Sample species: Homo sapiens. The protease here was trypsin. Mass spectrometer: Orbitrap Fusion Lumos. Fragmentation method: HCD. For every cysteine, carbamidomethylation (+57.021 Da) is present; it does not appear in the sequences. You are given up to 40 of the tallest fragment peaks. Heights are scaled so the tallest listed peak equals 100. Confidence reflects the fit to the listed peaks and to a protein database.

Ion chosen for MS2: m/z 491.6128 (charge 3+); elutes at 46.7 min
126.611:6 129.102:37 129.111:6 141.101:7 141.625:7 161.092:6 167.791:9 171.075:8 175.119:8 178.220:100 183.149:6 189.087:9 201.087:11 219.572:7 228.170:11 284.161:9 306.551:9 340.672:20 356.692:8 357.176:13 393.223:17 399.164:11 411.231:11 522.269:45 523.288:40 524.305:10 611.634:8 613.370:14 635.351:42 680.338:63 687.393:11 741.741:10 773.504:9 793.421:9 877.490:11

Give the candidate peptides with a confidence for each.
  VKAEPAK(+114.04)IEAFR (prob. 99%)

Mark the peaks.
522.27 y4 | 635.35 y5 | 523.29 y8^2+ | 393.22 y3 | 228.17 b2 | 877.49 y6 | 411.23 b4-NH3 | 175.12 y1 | 141.10 b3-H2O^2+

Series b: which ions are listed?
b2.